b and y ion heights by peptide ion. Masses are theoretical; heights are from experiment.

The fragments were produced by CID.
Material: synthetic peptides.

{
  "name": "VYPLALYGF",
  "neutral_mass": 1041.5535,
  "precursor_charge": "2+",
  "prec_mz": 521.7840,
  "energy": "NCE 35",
  "mz_array": [657.397,386.171,499.255,544.313,166.086,820.460,877.482,473.276,223.108,570.292,780.429,360.192],
  "intensity_array": [100,74,37,15,6,6,6,4,3,3,3,1],
  "annotation": ["b6","y3","y4","b5","y1","b7","b8","b4","y2","y5","y7","b3"]
}

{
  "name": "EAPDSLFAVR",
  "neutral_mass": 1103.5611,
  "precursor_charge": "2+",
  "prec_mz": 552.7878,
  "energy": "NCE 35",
  "mz_array": [452.748,492.293,345.224,904.489,175.119,274.187,605.377,692.409,201.087,613.283,930.457,346.708,760.351,807.436,831.388],
  "intensity_array": [100,28,20,13,9,8,5,3,2,2,2,1,1,1,1],
  "annotation": ["y8(2+)","y4","y3","y8","y1","y2","y5","y6","b2","b6","b9","y6(2+)","b7","y7","b8"]
}

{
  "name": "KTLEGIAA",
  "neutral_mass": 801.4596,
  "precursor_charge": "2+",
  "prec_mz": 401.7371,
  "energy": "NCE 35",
  "mz_array": [642.382,713.419,357.213,161.092,472.277,343.234,331.198,460.240,321.695,529.298,230.150,573.324,274.176],
  "intensity_array": [100,64,45,41,18,13,12,6,5,3,2,2,1],
  "annotation": ["b6","b7","b7(2+)","y2","b4","b3","y4","y5","b6(2+)","b5","b2","y6","y3"]
}

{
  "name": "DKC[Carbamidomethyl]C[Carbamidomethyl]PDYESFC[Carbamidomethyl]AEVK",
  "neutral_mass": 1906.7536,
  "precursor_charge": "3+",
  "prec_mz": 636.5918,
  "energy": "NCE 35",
  "mz_array": [840.392,578.208,606.292,624.266,831.797,881.331,753.360,672.792,534.692,564.190,470.170,731.757,832.823,776.270,767.276,446.261,969.435,566.753,1068.376,420.700,246.181,377.184,939.333,651.742,388.639,375.224,752.808,244.129,404.160,485.221,1132.498,661.243,1155.408,303.649,896.871,331.125,202.584,1302.477],
  "intensity_array": [100,73,67,65,61,59,52,48,41,35,32,23,22,21,19,18,17,15,15,14,13,13,13,12,11,10,9,7,6,5,5,4,4,3,3,2,1,1],
  "annotation": ["y7","b9(2+)","y5","y10(2+)","b13(2+)","b14(2+)","y6","y11(2+)","b8(2+)","b4","b7(2+)","b11(2+)","y13(2+)","b6","b12(2+)","y4","y8","y9(2+)","b8","y7(2+)","y2","y6(2+)","b7","b10(2+)","b6(2+)","y3","y12(2+)","b2","b3","y8(2+)","y9","b5","b9","y5(2+)","y14(2+)","b5(2+)","b3(2+)","b10"]
}

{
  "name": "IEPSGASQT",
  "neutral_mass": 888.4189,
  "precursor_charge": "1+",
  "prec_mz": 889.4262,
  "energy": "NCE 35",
  "mz_array": [647.299,770.368,555.277,642.309,463.215],
  "intensity_array": [100,18,7,5,1],
  "annotation": ["y7","b8","b6","b7","y5"]
}

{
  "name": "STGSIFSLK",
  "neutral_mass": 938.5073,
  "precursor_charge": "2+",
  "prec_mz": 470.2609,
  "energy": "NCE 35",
  "mz_array": [751.435,189.087,494.297,607.381,347.229,694.413,426.745,446.225,333.140,593.293,260.197,376.221,793.409,147.113,347.710,246.108,680.325,852.483],
  "intensity_array": [100,26,23,13,11,11,7,7,5,4,3,3,3,2,2,1,1,1],
  "annotation": ["y7","b2","y4","y5","y3","y6","y8(2+)","b5","b4","b6","y2","y7(2+)","b8","y1","y6(2+)","b3","b7","y8"]
}

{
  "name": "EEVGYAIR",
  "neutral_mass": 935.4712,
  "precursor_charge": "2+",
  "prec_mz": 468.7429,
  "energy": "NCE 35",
  "mz_array": [359.240,339.700,579.325,288.203,678.393,522.303,175.119,578.246,259.092,358.161,415.182],
  "intensity_array": [100,43,36,17,12,11,9,6,5,3,2],
  "annotation": ["y3","y6(2+)","y5","y2","y6","y4","y1","b5","b2","b3","b4"]
}

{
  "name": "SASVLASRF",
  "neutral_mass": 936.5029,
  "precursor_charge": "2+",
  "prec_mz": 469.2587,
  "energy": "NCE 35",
  "mz_array": [772.431,386.719,480.257,593.341,166.086,458.261,409.219,529.298,779.441,322.187,345.177,390.224,616.330,159.076,692.409,246.108],
  "intensity_array": [100,55,50,41,34,27,25,14,13,12,12,10,6,5,5,3],
  "annotation": ["b8","b8(2+)","y4","y5","y1","b5","y3","b6","y7","y2","b4","y7(2+)","b7","b2","y6","b3"]
}

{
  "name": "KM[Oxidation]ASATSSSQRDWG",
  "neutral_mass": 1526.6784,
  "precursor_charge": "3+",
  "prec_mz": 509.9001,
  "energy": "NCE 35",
  "mz_array": [498.227,633.791,726.830,661.305,576.277,374.672,418.188,434.207,533.247,748.337,390.681,606.292,693.324,262.119,461.704,780.356,835.369,347.175,377.146,700.299],
  "intensity_array": [100,13,7,6,5,4,4,4,4,4,3,3,3,2,2,2,2,1,1,1],
  "annotation": ["b10(2+)","b12(2+)","b13(2+)","y5","b11(2+)","y6(2+)","y7(2+)","b4","y4","y6","b8(2+)","b6","b7","y2","y8(2+)","b8","y7","b3","y3","y13(2+)"]
}

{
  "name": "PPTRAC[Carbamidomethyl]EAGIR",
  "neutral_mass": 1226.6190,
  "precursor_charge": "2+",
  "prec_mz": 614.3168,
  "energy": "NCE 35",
  "mz_array": [416.262,812.372,776.372,1053.515,517.264,565.790,940.431,470.719,705.335,452.262,527.261,883.409,466.740,545.304,175.119,345.224,406.690,442.208,683.329,288.203,296.160,523.299,342.168],
  "intensity_array": [100,81,36,36,32,32,20,10,10,9,9,7,6,6,5,4,3,3,3,2,2,2,1],
  "annotation": ["y4","b7","y7","b10","y9(2+)","y10(2+)","b9","b9(2+)","y6","b4","b10(2+)","b8","y8(2+)","y5","y1","y3","b7(2+)","b8(2+)","b6","y2","b3","b5","b6(2+)"]
}